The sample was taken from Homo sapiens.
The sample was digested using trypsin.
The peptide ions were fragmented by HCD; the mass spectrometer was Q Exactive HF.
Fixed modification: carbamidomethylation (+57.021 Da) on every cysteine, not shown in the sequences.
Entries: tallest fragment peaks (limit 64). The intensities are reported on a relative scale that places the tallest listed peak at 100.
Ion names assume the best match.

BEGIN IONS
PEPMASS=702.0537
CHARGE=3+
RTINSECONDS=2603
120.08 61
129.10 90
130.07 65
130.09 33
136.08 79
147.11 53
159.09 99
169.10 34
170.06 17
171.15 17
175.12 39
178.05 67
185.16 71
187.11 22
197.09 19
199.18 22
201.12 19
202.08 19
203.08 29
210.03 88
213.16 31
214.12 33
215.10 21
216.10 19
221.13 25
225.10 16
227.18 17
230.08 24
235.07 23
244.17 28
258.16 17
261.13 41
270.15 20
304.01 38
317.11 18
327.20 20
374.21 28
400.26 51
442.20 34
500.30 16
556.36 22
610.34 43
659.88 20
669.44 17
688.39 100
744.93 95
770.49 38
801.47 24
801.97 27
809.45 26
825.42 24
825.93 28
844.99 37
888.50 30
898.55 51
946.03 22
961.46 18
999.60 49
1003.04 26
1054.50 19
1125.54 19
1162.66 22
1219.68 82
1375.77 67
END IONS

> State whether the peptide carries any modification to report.
Yes. To report: deamidation on N3.

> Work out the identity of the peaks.
y1-H2O at 129.10, y1-NH3 at 130.09, immonium Y at 136.08, y1 at 147.11, b2-NH3 at 197.09, int. LI-CO at 199.18, int. SL at 201.12, int. NN[Deamidated]-CO at 202.08, b2 at 214.12, int. LI at 227.18, int. NN[Deamidated] at 230.08, int. NN[Deamidated]S at 317.11, int. IGVG at 327.20, y4 at 400.26, y9(2+) at 500.30, y5 at 556.36, y11(2+) at 610.34, y12(2+) at 659.88, y6 at 669.44, y13(2+) at 688.39, y14(2+) at 744.93, y7 at 770.49, y15(2+) at 801.47, y15(2+) iso1 at 801.97, y16(2+) at 844.99, y17(2+) at 888.50, y8 at 898.55, y18(2+) at 946.03, y9 at 999.60, y19(2+) at 1003.04, y10 at 1162.66, y11 at 1219.68, y13 at 1375.77

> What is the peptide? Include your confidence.
1. VNN[Deamidated]SSLIGVGYTQTLRPGVK [90%]
2. VN[Deamidated]NSSLIGVGYTQTLRPGVK [5%]
These differ only in where the modification sits.

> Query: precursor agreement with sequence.
That is an error of +3.3 ppm, since the calculated m/z is 702.0514.

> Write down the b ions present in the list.
b2.